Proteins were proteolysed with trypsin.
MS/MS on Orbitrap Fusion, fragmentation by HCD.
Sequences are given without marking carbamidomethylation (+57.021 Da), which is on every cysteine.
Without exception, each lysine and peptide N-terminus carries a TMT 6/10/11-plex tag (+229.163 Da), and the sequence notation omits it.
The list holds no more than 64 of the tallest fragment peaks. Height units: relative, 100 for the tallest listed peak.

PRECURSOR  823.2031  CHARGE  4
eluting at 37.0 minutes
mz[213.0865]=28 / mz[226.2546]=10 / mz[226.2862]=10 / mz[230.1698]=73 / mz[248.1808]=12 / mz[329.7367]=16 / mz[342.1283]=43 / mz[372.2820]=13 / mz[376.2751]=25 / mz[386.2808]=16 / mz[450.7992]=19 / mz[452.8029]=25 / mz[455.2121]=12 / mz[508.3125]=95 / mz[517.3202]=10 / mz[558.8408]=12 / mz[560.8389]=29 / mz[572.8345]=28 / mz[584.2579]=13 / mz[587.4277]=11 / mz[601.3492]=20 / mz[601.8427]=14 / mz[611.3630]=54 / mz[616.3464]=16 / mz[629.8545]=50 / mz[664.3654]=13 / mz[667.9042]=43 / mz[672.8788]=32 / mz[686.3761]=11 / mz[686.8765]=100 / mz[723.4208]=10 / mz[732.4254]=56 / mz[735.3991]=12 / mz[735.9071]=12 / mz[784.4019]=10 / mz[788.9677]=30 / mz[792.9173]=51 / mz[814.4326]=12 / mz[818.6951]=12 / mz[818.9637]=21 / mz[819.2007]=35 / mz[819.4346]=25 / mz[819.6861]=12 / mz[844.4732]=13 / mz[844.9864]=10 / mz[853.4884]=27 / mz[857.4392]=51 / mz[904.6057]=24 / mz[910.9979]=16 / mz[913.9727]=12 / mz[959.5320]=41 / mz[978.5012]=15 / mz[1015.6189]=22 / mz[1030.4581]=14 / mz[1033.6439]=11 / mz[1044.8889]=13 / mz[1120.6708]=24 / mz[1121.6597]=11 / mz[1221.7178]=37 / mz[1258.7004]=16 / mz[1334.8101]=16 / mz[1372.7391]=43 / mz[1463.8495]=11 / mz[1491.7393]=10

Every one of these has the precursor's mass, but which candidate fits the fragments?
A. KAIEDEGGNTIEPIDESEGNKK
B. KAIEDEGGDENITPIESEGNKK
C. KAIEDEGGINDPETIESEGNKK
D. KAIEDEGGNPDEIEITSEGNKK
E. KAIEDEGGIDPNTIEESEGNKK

Candidate D: KAIEDEGGNPDEIEITSEGNKK. Matched fragment ions of the b and y series: 20 for A, 17 for B, 20 for C, 34 for D and 17 for E.

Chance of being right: 99%
Peak identities: [(686.8765, "b9^2+"), (508.3125, "b5^2+"), (230.1698, "cleaved tag"), (732.4254, "y9^2+"), (611.3630, "y7^2+"), (857.4392, "b12^2+"), (792.9173, "b11^2+"), (629.8545, "b8^2+"), (342.1283, "internal-PDE"), (1372.7391, "b9"), (667.9042, "y8^2+"), (959.5320, "y13^2+"), (1221.7178, "y7"), (788.9677, "y10^2+"), (560.8389, "y6^2+"), (572.8345, "b6^2+"), (213.0865, "internal-PD"), (853.4884, "y11^2+"), (376.2751, "y1"), (452.8029, "y4^2+"), (904.6057, "y4"), (1120.6708, "y6"), (1015.6189, "b5"), (601.3492, "b7^2+"), (450.7992, "b4^2+"), (329.7367, "b2^2+"), (386.2808, "b3^2+"), (1258.7004, "b8"), (1334.8101, "y8"), (910.9979, "y12^2+"), (978.5012, "b14^2+"), (584.2579, "internal-PDEIE"), (455.2121, "internal-PDEI"), (913.9727, "b13^2+"), (818.6951, "parent-18^4+"), (735.9071, "b10^2+ iso1"), (735.3991, "b10^2+"), (587.4277, "b1"), (1463.8495, "y9"), (1033.6439, "y5"), (784.4019, "b11-17^2+"), (517.3202, "y5^2+"), (723.4208, "y9-18^2+")]